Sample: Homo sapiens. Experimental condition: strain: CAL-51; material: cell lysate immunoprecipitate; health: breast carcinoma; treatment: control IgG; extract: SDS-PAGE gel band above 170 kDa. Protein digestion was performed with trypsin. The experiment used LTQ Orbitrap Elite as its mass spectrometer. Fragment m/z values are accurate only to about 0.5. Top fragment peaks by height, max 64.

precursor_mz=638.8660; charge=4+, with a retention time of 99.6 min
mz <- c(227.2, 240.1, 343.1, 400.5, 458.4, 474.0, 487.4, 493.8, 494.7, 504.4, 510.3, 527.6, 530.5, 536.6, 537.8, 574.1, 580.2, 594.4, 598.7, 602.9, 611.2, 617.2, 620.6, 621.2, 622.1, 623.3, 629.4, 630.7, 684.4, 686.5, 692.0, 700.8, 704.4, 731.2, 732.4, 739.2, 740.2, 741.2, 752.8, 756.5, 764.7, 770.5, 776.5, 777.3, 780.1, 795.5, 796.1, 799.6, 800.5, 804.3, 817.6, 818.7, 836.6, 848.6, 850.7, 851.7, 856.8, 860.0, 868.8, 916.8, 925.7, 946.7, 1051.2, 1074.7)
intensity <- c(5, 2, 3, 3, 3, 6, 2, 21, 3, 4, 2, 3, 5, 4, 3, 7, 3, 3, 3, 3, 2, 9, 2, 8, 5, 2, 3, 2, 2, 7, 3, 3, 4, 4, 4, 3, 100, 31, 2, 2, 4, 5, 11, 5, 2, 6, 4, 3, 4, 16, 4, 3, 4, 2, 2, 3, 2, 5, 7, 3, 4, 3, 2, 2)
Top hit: IIINYSLEQPSQLQVVPQNLKK - 90%
Modified residues: none
Formula: C116H194N30O34
Monoisotopic mass: 2551.4374 Da
Precursor error: -1.0 ppm
Cleavages seen: 6 of 21
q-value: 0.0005
From protein: Zinc finger E-box-binding homeobox 1 (ZEB1, P37275)
Protein positions: 473-494
Species: Homo sapiens
Order not shown by the fragments: I3-S6, P10-Q14, V15-K22
Explained peaks:
925.7: y8
740.2: y13++
493.8: y13+++
804.3: y14++
617.2: y16+++
776.5: y20+++
227.2: b2
704.4: b6
817.6: b7
946.7: b8
1074.7: b9
686.5: b6-H2O
800.5: b7-NH3
621.2: b11-H2O++
818.7: b7 isotope